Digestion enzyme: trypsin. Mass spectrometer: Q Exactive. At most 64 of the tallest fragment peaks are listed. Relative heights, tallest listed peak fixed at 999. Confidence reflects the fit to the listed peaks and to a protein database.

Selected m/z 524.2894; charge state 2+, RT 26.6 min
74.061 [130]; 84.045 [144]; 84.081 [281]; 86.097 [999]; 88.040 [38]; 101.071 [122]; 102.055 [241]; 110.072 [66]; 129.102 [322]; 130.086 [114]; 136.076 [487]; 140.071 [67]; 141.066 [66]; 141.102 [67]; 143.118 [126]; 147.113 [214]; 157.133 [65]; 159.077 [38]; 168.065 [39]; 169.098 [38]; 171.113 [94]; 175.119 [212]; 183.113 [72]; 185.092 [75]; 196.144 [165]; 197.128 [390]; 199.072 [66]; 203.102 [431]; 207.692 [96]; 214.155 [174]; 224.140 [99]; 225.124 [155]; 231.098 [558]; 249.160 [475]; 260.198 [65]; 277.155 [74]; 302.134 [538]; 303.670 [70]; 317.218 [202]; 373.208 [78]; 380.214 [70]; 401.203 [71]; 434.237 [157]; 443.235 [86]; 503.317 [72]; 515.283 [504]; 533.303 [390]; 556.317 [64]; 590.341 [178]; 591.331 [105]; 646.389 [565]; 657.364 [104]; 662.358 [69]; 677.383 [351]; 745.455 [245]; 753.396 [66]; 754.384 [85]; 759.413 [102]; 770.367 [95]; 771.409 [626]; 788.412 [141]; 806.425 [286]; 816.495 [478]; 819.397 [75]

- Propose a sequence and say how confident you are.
  QLESSSVGLK
Assignment confidence: firm, 99%
Other candidates: none close

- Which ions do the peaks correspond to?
  147.113 is y1, 260.198 is y2, 317.218 is y3, 503.317 is y5, 677.383 is y7, 806.425 is y8, 129.102 is y1-H2O, 130.086 is y1-NH3, 788.412 is y8-H2O, 224.140 is b2-H2O, 225.124 is b2-NH3, 770.367 is b8-H2O, 101.071 is a1, 214.155 is a2, 515.283 is precursor-H2O++, 84.045 is immonium E-H2O, 84.081 is immonium K-NH3, 86.097 is immonium L/I, 102.055 is immonium E

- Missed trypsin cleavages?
  Missed sites: 0.